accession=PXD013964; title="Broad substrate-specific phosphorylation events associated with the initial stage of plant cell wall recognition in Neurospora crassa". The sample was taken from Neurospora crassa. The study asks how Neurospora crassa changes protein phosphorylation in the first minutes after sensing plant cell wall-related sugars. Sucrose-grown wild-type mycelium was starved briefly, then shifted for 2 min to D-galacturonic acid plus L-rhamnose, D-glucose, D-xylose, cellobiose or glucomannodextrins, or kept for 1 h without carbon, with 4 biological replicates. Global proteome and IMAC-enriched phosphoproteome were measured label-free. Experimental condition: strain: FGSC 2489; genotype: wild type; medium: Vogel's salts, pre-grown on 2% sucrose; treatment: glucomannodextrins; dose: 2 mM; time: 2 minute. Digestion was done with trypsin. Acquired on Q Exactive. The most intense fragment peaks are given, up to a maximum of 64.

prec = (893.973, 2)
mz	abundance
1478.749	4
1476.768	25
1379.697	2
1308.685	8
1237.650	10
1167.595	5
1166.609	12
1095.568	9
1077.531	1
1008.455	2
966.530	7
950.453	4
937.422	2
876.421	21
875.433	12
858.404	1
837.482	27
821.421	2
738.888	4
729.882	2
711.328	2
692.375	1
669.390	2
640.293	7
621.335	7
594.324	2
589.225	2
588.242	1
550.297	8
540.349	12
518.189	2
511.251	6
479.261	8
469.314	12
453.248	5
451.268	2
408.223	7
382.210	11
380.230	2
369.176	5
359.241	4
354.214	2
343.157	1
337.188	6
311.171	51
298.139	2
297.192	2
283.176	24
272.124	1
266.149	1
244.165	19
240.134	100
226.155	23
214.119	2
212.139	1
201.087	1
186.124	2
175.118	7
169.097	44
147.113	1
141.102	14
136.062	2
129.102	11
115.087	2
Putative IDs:
#1 PAAAPAAAAEEPAEAPKPK	confident
PTMs: none
Calculated monoisotopic mass: 1785.9261 Da
Explained intensity: 83%
Bond coverage: 15 of 18
Observed mass: 1785.931 Da
Fragment annotation:
- 147.11: y1 +K
- 244.17: y2 +P
- 469.31: y4 +PK
- 540.35: y5 +A
- 669.39: y6 +E
- 837.48: y8 +PA
- 966.53: y9 +E
- 1095.57: y10 +E
- 1166.61: y11 +A
- 1237.65: y12 +A
- 1308.69: y13 +A
- 1476.77: y15 +PA
- 738.89: y15++
- 169.10: b2 +PA
- 240.13: b3 +A
- 311.17: b4 +A
- 408.22: b5 +P
- 479.26: b6 +A
- 550.30: b7 +A
- 621.34: b8 +A
- 692.38: b9 +A
- 821.42: b10 +E
- 950.45: b11 +E
- 129.10: y1-H2O
- 226.16: y2-H2O
- 729.88: y15-H2O++
- 141.10: a2
- 212.14: a3
- 283.18: a4
- 380.23: a5
- 451.27: a6
- 201.09: internal AE
- 214.12: internal AAA
- 272.12: internal AAE
- 297.19: internal APK
- 298.14: internal EPA
- 369.18: internal PAEA
- 382.21: internal PAAAA
- 511.25: internal PAAAAE
- 594.32: internal PAEAPK